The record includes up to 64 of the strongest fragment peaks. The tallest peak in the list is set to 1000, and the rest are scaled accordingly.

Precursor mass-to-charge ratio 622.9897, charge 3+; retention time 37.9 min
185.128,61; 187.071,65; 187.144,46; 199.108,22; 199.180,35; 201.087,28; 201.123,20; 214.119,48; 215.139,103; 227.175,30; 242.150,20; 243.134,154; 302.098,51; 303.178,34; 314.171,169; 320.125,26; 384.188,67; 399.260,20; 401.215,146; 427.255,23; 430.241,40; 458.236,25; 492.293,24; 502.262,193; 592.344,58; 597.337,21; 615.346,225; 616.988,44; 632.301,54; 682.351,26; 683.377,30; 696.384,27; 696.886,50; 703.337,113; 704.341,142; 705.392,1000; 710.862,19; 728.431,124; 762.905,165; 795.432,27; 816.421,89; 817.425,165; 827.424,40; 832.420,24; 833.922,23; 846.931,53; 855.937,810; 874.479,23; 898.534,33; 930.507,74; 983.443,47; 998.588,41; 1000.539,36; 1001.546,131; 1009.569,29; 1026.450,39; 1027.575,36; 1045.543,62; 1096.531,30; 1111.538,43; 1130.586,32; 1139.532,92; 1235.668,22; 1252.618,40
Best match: GVGEDPEREGLLLTPER 0.99
Mods: none
Chemical formula: C79H131N23O29
Calculated monoisotopic mass: 1865.9483 Da
Precursor error: -0.6 ppm
Share of listed intensity explained: 66%
Cleavages seen: 13 of 16
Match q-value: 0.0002
Taxon: Chlorobaculum tepidum
Residues whose order the peaks leave open: G1-V2, P6-E7, P15-E16
Annotation: 401.215 is y3, 502.262 is y4, 615.346 is y5, 728.431 is y6, 898.534 is y8, 1027.575 is y9, 592.344 is y10²⁺, 705.392 is y12²⁺, 762.905 is y13²⁺, 827.424 is y14²⁺, 855.937 is y15²⁺, 214.119 is b3, 1026.450 is b10, 1139.532 is b11, 1252.618 is b12, 846.931 is b16²⁺, 384.188 is y3-NH3, 597.337 is y5-H2O, 1009.569 is y9-H2O, 696.384 is y12-H2O²⁺, 1111.538 is a11, 616.988 is precursor-H2O³⁺, 187.071 is int. GE, 187.144 is int. LT-CO, 199.108 is int. TP, 199.180 is int. LL-CO, 215.139 is int. LT, 227.175 is int. LL, 302.098 is int. GED, 682.351 is int. PEREGL

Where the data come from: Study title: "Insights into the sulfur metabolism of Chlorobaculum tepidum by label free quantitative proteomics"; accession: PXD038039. The biological source of the sample is Chlorobaculum tepidum TLS. Conditions of this sample: material: extracellular sulfur globules; time: 20 hours post incubation. Digestion was done with trypsin. The fragmentation method was HCD.